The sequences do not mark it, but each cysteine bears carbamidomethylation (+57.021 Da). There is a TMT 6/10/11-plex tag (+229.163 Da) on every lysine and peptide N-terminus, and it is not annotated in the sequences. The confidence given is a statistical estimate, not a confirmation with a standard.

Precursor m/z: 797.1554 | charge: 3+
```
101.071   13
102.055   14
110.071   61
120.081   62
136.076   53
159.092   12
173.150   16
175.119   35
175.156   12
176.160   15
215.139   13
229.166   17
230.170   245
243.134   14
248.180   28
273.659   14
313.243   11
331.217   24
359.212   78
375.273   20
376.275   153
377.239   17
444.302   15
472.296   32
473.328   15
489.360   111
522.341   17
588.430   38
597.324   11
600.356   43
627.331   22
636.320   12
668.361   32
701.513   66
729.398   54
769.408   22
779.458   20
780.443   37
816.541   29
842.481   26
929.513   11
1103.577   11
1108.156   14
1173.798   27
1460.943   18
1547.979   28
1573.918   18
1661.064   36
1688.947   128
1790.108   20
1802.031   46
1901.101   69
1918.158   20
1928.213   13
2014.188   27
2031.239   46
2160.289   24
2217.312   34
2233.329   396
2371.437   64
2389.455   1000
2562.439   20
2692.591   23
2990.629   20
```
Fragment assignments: Imm-Q (101.07); Imm-E (102.06); whole tag (230.17); a1 (331.22); b1 (359.21); y1 (376.28); a2 (444.30); b2 (472.30); y2 (489.36); y3 (588.43); b3 (600.36); y4 (701.51); b4 (729.40); y5 (816.54); b5 (842.48); b6 (929.51); b8 (1103.58); y6 (1173.80); y9 (1460.94); y10 (1547.98); b10 (1573.92); y11 (1661.06); b11 (1688.95); y12 (1790.11); b12 (1802.03); b13 (1901.10); y13 (1918.16); b14 (2014.19); y14 (2031.24); prec (2389.46)
Candidate: ELQELSSSIKDLVLK, probability 99%
PTMs: only the fixed ones
Molecular formula: C99[13C]12H192N21[15N]3O32
Mass error: -0.2 ppm
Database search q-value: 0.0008

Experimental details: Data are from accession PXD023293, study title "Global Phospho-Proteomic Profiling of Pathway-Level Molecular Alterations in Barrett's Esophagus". Sample species: Homo sapiens. Experimental condition: material: esophageal biopsy; multiplexed: Barrett's esophagus, paired adjacent normal and non-Barrett's control biopsies. Proteolytic enzyme: trypsin. Instrument = Q Exactive HF-X. Where isotope peaks gave a fragment's charge, it was converted to its singly charged m/z.